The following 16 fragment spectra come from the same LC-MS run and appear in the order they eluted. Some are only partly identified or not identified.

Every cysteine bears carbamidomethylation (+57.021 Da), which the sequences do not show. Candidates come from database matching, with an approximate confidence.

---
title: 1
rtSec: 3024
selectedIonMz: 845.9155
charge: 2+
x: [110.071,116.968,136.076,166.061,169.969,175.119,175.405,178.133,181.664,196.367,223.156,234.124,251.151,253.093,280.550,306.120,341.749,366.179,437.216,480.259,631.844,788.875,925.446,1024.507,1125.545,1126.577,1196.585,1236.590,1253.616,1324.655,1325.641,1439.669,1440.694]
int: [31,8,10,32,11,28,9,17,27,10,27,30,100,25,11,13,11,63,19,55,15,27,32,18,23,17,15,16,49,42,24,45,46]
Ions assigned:
y1 +R 175.12
y4 +ASF 480.26
y8 925.45
y9 +V 1024.51
y10 +T 1125.55
y11 +A 1196.59
y12 +G 1253.62
y13 +A 1324.66
y14 +D 1439.67
y15^2+ +H 788.88
b2 +LH 251.15
b3 +D 366.18
b4 +A 437.22
y12-17 1236.59
a2 223.16
HD internal 253.09
imm H 110.07
Assignment: LHDAGATVTQTDASFR with an M+1 precursor
Confidence in the match: 0.99
Monoisotopic mass: 1688.8118 Da | Share of listed intensity explained: 68%

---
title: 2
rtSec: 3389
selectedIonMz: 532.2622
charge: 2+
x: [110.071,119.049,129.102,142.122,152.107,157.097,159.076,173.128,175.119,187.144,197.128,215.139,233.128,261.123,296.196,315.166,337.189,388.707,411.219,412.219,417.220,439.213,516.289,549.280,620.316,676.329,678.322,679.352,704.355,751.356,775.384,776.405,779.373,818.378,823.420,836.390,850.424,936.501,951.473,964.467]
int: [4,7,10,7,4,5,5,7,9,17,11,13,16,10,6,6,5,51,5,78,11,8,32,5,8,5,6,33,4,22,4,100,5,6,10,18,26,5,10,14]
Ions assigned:
y1 +R 175.12
y5 678.32
y6 +T 779.37
y7 +G 836.39
b8 818.38
Assignment: GGIGTTW[+15.9949]EAR
Confidence in the match: 0.35

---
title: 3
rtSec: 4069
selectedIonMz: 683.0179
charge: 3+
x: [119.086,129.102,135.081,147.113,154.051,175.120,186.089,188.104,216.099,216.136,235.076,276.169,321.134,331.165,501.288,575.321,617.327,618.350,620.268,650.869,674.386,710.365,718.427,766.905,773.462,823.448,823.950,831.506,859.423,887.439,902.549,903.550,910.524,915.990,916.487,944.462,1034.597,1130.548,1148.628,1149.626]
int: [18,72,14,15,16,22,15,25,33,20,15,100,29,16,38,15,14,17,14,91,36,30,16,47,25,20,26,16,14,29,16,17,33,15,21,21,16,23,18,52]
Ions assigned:
y1 +R 175.12
y2 +T 276.17
y5 +ALD 575.32
y6 +V 674.39
y7 +V 773.46
y8 +H 910.52
y11^2+ +EGH 617.33
y13^2+ +AD 710.37
y14^2+ +L 766.91
y15^2+ +I 823.45
y17^2+ +GQ 915.99
b2 +NT 216.10
a2 188.10
y15^2+ 13C 823.95
y17^2+ 13C 916.49
Assignment: NTGQILADEGHHVVALDTR with an M+1 precursor
Confidence in the match: 0.99
Monoisotopic mass: 2045.0290 Da | Share of listed intensity explained: 42% | Protein match: Possible peroxidase BpoB (Non-haem peroxidase) (bpoB, O06575) | Location: 67-85

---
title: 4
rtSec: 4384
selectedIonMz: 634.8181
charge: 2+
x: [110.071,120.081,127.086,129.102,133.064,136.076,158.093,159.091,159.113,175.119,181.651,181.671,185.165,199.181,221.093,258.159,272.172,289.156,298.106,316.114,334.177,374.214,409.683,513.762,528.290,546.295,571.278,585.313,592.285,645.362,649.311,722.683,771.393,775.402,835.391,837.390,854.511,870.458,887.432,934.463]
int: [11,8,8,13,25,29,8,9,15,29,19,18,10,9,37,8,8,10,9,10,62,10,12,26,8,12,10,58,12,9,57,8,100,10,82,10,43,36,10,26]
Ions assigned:
y1 +R 175.12
y4 +GAA 374.21
y6 +AM[+15.9949] 592.29
y7 +G 649.31
y8 +W 835.39
y9 +V 934.46
b2 +YG 221.09
b3 +I 334.18
y1-17 158.09
y6-64 528.29
y7-64 585.31
y8-64 771.39
y8-17^2+ 409.68
y9-64 870.46
imm Y 136.08
imm W 159.09
Assignment: YGIVWGAM[+15.9949]GAAR with an M+1 precursor
Confidence in the match: 0.99
Monoisotopic mass: 1266.6179 Da | Share of listed intensity explained: 64% | Protein match: Acyl-CoA dehydrogenase FadE7 (fadE7, P95208) | Location: 255-266

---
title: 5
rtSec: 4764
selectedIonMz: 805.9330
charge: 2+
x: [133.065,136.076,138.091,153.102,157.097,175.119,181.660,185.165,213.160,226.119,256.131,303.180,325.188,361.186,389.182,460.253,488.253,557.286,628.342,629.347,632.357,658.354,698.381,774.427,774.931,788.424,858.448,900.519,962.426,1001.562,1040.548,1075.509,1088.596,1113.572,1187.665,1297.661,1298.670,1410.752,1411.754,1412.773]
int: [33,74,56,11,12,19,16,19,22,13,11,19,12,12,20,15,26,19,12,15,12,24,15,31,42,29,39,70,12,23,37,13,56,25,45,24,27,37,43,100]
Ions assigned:
y1 +R 175.12
y5 632.36
y7 +PE 858.45
y10 +PGT 1113.57
y10^2+ 557.29
y12 +PS 1297.66
b2 +IV 213.16
a2 185.17
y12 13C 1298.67
Assignment: IVTPSPGTPEGPW[+3.9949]LR
Confidence in the match: 0.35

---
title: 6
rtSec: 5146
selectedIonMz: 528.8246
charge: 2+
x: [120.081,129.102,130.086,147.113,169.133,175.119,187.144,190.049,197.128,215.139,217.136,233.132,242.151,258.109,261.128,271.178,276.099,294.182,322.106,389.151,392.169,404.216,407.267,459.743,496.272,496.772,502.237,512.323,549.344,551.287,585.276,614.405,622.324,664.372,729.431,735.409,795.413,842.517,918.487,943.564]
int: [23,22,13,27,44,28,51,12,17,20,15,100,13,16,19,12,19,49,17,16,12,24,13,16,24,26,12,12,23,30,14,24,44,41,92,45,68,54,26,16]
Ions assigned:
y1 +R 175.12
y5 614.41
y6 +N[+0.9840] 729.43
y7 +I 842.52
y8 +T 943.56
b2 +LT 215.14
y2-17 271.18
b2-18 197.13
a2 187.14
Assignment: LTIN[+0.9840]NVLLR
Confidence in the match: 0.98
Monoisotopic mass: 1055.6339 Da | Share of listed intensity explained: 27% | Protein match: Putative lipoprotein LpqE (lpqE, P9WK63) | Location: 50-58

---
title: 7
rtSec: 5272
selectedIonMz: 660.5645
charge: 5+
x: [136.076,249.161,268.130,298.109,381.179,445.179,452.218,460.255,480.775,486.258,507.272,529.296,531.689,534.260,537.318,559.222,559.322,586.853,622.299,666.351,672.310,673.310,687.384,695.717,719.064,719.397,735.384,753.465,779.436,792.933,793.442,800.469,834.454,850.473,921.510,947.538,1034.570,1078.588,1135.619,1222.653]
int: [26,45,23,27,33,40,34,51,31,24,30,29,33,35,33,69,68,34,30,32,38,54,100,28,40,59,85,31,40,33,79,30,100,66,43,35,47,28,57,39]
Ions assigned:
y4 460.26
y5 +V 559.32
y6 +Q 687.38
y7 +L 800.47
b9^2+ 480.78
b10^2+ +L 537.32
b11^2+ +V 586.85
b20^3+ 719.06
b20^3+ 13C 719.40
Assignment: LRGQGHTPLLVACDLQRPAAVNQLQVVGER with an M+3 precursor
Confidence in the match: 0.90
Monoisotopic mass: 3294.7731 Da | Share of listed intensity explained: 25% | Protein match: Signal recognition particle protein (ffh, P9WGD7) | Location: 124-153

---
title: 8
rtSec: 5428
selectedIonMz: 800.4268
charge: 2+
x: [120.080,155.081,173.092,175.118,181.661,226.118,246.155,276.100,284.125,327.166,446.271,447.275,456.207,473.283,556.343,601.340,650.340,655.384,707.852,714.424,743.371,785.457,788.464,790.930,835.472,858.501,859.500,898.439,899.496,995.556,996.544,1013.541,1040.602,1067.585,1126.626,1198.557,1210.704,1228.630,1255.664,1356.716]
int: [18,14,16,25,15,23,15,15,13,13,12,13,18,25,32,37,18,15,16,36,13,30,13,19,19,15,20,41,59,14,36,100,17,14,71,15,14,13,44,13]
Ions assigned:
y1 +R 175.12
y2 +A 246.16
y4 +NL 473.28
y5 +Q 601.34
y6 +L 714.42
y7 +A 785.46
y8 +N 899.50
y9 +N 1013.54
y10 +L 1126.63
y11 +E 1255.66
y12 +T 1356.72
b2 +AT 173.09
b2-18 155.08
b3-18 226.12
b4-18 327.17
b5-18 456.21
Assignment: ATATELNNALQNLAR
Confidence in the match: 0.99
Monoisotopic mass: 1598.8376 Da | Share of listed intensity explained: 56% | Protein match: 6 kDa early secretory antigenic target (esxA, P9WNK7) | Location: 60-74 | Specificity: one end was not made by the enzyme

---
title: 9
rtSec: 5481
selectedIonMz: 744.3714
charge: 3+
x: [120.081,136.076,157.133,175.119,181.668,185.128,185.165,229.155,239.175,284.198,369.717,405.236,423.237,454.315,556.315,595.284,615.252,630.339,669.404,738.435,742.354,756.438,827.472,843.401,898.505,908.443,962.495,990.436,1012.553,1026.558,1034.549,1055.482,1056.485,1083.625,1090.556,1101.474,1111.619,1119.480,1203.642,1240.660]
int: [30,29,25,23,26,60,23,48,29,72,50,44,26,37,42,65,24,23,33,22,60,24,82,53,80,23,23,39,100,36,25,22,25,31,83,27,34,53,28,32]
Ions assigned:
y2 +PI 229.16
y4 +GH 423.24
y6 +GD 595.28
y7 +F 742.35
y8 +T 843.40
y9 +M[+15.9949] 990.44
y10 +E 1119.48
b4 454.32
b6 +SQ 669.40
b7 +S 756.44
b8 +A 827.47
b9 +A 898.51
b10 +N 1012.55
b11 +V 1111.62
b11^2+ 556.32
b12 +E 1240.66
y10-64 1055.48
y10-18 1101.47
b7-18^2+ 369.72
b8-18^2+ 405.24
a11 1083.63
AL-28 internal 157.13
AL internal 185.13
imm F 120.08
y10-64 13C 1056.49
Assignment: RALLSQSAANVEM[+15.9949]TFGDGHPI with an M+1 precursor
Confidence in the match: 0.99
Monoisotopic mass: 2229.0848 Da | Share of listed intensity explained: 70% | Protein match: Acetoacetate decarboxylase (Rv3519, O53564) | Location: 216-236

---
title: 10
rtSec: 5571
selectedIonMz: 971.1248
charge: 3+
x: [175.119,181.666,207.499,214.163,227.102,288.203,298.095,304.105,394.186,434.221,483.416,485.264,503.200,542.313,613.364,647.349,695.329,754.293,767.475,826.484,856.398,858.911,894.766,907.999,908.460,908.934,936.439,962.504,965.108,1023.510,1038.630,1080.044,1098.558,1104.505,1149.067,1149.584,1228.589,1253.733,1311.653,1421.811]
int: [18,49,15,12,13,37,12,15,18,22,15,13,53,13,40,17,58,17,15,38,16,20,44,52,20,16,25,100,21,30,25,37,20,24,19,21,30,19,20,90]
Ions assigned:
y1 +R 175.12
y3 +MQ 434.22
y9 1104.51
y11^2+ +ER 695.33
y14^2+ +LVD 858.91
y15^2+ +V 908.46
y17^2+ +MV 1023.51
y18^2+ +L 1080.04
y20^2+ +CH 1228.59
y22^3+ +PE 894.77
precursor-17^3+ 965.11
Assignment: NNPECHLMVVLVDERPEEVTDMQR with an M+1 precursor
Confidence in the match: 0.90
Monoisotopic mass: 2909.3470 Da | Share of listed intensity explained: 28% | Protein match: Transcription termination factor Rho (rho, P9WHF3) | Location: 373-396

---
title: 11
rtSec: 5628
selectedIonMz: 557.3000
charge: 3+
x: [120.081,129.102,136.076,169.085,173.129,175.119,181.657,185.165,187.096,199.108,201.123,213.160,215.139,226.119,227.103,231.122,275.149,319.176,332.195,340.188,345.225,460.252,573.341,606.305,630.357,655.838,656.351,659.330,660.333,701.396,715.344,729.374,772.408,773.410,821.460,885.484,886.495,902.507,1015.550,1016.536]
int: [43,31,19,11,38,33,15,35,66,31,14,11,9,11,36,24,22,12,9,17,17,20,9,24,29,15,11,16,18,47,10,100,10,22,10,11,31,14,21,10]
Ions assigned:
y1 +R 175.12
y3 +AV 345.23
y4 +D 460.25
y6 +GI 630.36
y7 +A 701.40
b2 +SI 201.12
b5 +KFP 573.34
b7 +TF 821.46
a2 173.13
imm F 120.08
Assignment: SIKFPTFM[+15.9949]AGIDAVR with an M+1 precursor
Confidence in the match: 0.99
Monoisotopic mass: 1667.8705 Da | Share of listed intensity explained: 28% | Protein match: Putative pterin-4-alpha-carbinolamine dehydratase (Rv1159A, P9WI93) | Location: 29-43

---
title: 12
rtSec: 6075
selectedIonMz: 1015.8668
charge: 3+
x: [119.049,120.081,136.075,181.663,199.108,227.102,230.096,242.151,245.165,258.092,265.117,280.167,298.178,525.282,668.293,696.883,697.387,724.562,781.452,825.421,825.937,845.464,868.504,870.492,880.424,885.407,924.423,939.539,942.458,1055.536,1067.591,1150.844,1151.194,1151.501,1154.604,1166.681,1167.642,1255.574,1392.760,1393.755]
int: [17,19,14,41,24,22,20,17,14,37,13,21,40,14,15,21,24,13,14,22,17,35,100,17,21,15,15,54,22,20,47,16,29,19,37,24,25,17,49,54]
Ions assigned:
y8 868.50
y9 +A 939.54
y10 +Q 1067.59
y11 +V 1166.68
y13 +PE 1392.76
y13^2+ 696.88
y15^2+ +PC 825.42
b11 942.46
b12 +L 1055.54
b13 +V 1154.60
y13^2+ 13C 697.39
y13 13C 1393.76
Assignment: LAAGGGGTLEDLVIQPCPEVQAPLQAGQVR with an M+1 precursor
Confidence in the match: 0.90
Monoisotopic mass: 3043.5761 Da | Share of listed intensity explained: 45% | Protein match: Putative inactive phenolphthiocerol synthesis polyketide synthase type I Pks1 (pks1, P96285) | Location: 904-933

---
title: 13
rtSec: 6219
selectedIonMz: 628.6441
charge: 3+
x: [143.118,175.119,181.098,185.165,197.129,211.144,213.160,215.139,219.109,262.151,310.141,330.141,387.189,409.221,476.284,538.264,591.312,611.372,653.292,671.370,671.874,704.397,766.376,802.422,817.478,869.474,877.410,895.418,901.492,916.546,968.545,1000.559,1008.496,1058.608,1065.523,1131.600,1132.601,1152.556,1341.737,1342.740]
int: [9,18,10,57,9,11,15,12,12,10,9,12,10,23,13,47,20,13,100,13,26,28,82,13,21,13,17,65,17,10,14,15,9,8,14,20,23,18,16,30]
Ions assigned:
y1 +R 175.12
y2 +S 262.15
y3 +F 409.22
y4 +E 538.26
y5 +D 653.29
y6 +I 766.38
y7 +E 895.42
y8 +L 1008.50
y9 +G 1065.52
y10 +S 1152.56
y7-18 877.41
IV-28 internal 185.17
TI-18 internal 197.13
IV internal 213.16
TI internal 215.14
SGLE internal 387.19
Assignment: GGNW[+3.9949]TIVSGLEIDEFSR
Confidence in the match: 0.80

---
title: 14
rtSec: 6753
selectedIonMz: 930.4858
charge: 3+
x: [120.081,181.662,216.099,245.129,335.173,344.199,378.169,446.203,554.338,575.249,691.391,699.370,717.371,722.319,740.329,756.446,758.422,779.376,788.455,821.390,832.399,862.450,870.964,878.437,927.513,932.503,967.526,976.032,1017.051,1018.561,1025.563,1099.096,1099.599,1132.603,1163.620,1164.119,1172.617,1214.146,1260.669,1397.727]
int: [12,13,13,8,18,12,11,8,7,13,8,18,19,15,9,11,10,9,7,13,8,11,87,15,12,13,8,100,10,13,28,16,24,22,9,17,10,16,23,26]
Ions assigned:
y10 1018.56
y11 +N 1132.60
y12 +Q 1260.67
y13 +H 1397.73
y13^2+ 699.37
y16^2+ +PFV 870.96
y17^2+ +L 927.51
y18^2+ +P 976.03
y19^2+ +V 1025.56
y20^2+ +F 1099.10
y21^2+ +E 1163.62
y22^2+ +T 1214.15
b3 +TGG 216.10
b7 740.33
y16-17^2+ 862.45
y18-17^2+ 967.53
y19-17^2+ 1017.05
b5-18 446.20
b6-18 575.25
b7-18 722.32
b8-18 821.39
PF internal 245.13
FVP internal 344.20
FTE internal 378.17
PLPFV internal 554.34
PLPFVH internal 691.39
imm F 120.08
y20^2+ 13C 1099.60
y21^2+ 13C 1164.12
Assignment: TGGFTEFVPLPFVHQNSPLYLAGAAR
Confidence in the match: 0.90
Monoisotopic mass: 2788.4337 Da | Share of listed intensity explained: 81% | Protein match: FO synthase (fbiC, P9WP77) | Location: 733-758

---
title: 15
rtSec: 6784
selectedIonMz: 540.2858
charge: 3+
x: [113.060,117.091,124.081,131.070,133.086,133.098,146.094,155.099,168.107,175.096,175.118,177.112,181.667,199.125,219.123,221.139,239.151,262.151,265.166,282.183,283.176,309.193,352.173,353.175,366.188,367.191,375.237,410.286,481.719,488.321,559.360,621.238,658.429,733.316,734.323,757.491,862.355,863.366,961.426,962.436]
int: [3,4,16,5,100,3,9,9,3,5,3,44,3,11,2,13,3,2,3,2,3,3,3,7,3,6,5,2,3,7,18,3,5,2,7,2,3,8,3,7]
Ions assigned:
y1 +R 175.12
y2 +S 262.15
y3 +L 375.24
y4 +L 488.32
y5 +A 559.36
y6 +V 658.43
y7 +V 757.49
b7 733.32
b8 +E 862.36
b9 +V 961.43
Assignment: VLAAPDLEVVALLSR with an iron(III) ion in place of three protons (+52.911 Da) (unlocalised)
Confidence in the match: 0.40

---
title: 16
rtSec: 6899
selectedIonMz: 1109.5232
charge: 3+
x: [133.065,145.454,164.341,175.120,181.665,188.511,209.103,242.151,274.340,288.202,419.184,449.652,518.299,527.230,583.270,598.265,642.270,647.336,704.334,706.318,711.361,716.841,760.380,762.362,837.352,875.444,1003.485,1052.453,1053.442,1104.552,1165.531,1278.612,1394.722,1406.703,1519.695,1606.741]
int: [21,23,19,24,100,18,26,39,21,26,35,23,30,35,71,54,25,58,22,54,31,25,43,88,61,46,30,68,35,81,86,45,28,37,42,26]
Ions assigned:
y1 +R 175.12
y2 +L 288.20
y4 +TE 518.30
y5 +E 647.34
y6 +D 762.36
y7 +L 875.44
y9 +TQ 1104.55
y13 1519.70
y14 +S 1606.74
b2 +HA 209.10
b7 706.32
b8 +M 837.35
b8^2+ 419.18
b10 +SQ 1052.45
b11 +L 1165.53
b11^2+ 583.27
b12 +I 1278.61
b14^2+ +QI 760.38
QL internal 242.15
Assignment: HAPGDDLMSQLIQIAESGDNETQLDETELR with an M+1 precursor
Confidence in the match: 0.99
Monoisotopic mass: 3324.5416 Da | Share of listed intensity explained: 63% | Protein match: Putative cytochrome P450 140 (cyp140, P9WPL9) | Location: 232-261

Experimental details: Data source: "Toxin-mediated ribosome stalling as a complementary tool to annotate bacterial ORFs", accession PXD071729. Origin (species): Mycobacterium tuberculosis H37Rv. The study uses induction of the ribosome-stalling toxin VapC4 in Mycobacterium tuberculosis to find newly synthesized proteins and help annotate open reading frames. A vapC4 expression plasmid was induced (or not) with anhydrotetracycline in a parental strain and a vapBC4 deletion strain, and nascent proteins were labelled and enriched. Proteins were proteolysed with trypsin. Acquired on Orbitrap Eclipse.